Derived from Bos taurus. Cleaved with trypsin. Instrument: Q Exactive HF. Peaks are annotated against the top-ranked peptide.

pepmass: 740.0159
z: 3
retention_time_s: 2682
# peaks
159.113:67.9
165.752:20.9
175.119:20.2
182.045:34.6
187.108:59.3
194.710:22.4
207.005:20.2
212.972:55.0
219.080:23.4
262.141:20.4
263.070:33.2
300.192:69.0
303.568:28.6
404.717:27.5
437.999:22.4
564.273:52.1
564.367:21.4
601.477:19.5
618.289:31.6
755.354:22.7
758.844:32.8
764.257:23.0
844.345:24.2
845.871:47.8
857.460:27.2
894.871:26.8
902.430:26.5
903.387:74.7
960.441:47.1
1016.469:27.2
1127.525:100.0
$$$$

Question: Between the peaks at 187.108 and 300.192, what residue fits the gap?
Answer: It works out to 113.084, which fits leucine or isoleucine (L/I) (residue mass 113.084).

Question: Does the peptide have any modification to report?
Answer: Yes, the peptide bears propionamide on C6.

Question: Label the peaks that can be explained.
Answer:
175.12	y1
618.29	y6
755.35	y7
902.43	y8
1127.53	y10
564.27	y10++
758.84	y14++
845.87	y15++
903.39	y16++
1016.47	y18++
187.11	b2
300.19	b3
894.87	y16-NH3++
159.11	a2

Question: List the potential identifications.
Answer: SVIIDC[Propionamide]SSSQPQFHNAGSNR (near certain, 99%)

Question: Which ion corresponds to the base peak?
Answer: The peak at m/z 1127.525 comes from y10, that is, the last 10 residues (PQFHNAGSNR), charge 1+.

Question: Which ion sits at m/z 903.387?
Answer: The peak at m/z 903.387 is the ion y16++, which here means the last 16 residues (DCSSSQPQFHNAGSNR), charge 2+.

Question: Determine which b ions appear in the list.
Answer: b2 and b3.